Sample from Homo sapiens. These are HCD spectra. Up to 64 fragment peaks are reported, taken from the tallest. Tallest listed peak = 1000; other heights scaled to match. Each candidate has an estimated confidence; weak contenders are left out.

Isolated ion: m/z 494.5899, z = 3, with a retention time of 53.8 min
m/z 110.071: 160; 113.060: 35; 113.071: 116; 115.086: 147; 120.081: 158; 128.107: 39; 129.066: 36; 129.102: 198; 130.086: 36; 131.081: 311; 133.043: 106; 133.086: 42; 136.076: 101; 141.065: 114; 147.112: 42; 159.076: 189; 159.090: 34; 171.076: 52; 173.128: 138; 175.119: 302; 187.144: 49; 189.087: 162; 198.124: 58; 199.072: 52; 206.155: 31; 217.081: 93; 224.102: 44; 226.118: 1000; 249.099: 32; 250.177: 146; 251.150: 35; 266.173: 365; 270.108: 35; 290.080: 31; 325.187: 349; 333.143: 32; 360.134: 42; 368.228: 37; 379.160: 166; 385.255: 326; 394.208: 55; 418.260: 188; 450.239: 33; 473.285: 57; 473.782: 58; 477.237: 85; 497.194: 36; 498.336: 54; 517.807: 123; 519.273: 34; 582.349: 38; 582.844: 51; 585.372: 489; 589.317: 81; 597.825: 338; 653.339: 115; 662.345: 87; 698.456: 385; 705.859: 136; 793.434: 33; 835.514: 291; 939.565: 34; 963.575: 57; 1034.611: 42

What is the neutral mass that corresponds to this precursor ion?
1480.748 Da, where the mass equals 3 times (m/z − 1.00728).

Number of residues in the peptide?
It contains 13 residues.

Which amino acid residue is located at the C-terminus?
Arginine, written R.

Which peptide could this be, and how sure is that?
- ASEC[Carbamidomethyl]AQHLSLPLR (confidence 99%)

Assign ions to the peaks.
585.37 (y5+), 698.46 (y6+), 597.83 (y10++), 385.26 (y3+), 131.08 (a2+), 175.12 (y1+), 835.51 (y7+), 159.08 (b2+), 418.26 (y7++), 189.09 (internal SE-CO), 110.07 (H immonium), 705.86 (y12++), 517.81 (y9++), 653.34 (y11-H2O++), 141.07 (b2-H2O+), 133.04 (C(cam) immonium), 217.08 (internal SE), 662.35 (y11++), 473.78 (y8-NH3++), 473.29 (y8-H2O++), 963.58 (y8+), 498.34 (y4+), 199.07 (internal SE-H2O), 360.13 (internal C[Carbamidomethyl]AQ), 1034.61 (y9+), 368.23 (y3-NH3+), 497.19 (internal C[Carbamidomethyl]AQH), 251.15 (internal HL), 270.11 (b3-H2O+), 290.08 (internal EC[Carbamidomethyl])